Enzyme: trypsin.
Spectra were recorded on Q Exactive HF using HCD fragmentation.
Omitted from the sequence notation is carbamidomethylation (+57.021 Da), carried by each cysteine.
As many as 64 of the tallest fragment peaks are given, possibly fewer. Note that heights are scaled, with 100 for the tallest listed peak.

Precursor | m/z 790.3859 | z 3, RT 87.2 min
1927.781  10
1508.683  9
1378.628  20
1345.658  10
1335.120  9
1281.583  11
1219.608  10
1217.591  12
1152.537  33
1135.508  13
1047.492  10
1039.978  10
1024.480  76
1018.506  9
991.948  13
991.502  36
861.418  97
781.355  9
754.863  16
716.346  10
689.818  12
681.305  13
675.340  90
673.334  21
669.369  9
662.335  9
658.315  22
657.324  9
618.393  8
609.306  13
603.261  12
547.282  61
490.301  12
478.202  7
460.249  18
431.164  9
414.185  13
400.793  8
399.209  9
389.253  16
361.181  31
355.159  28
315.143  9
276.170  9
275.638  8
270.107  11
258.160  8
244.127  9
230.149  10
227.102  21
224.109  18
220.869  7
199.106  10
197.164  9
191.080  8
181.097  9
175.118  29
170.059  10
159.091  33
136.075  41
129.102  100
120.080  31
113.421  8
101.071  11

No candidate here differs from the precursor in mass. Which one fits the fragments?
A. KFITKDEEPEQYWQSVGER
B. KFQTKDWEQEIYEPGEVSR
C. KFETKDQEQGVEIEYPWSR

The peptide is KFITKDEEPEQYWQSVGER (A). Ion matches (b and y): 23 for A, 4 for B and 3 for C.

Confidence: high
Fragment ions: imm(Q) (101.071), imm(F) (120.080), imm(Y) (136.075), imm(W) (159.091), y1 (175.118), y3++ (181.097), int. EP-CO (199.106), int. EP (227.102), int. TK (230.149), int. KD (244.127), b2-H2O (258.160), b2 (276.170), int. WQ (315.143), int. PEQ (355.159), y3 (361.181), b3 (389.253), y4 (460.249), b4 (490.301), y5 (547.282), b10++ (609.306), b5 (618.393), y6-H2O (657.324), y6-NH3 (658.315), b11++ (673.334), y6 (675.340), y11-NH3++ (681.305), y11++ (689.818), b12++ (754.863), y7 (861.418), b8 (991.502), y8 (1024.480), y17++ (1047.492), y9-NH3 (1135.508), y9 (1152.537), b10 (1217.591), y10 (1281.583), b11 (1345.658), y11 (1378.628)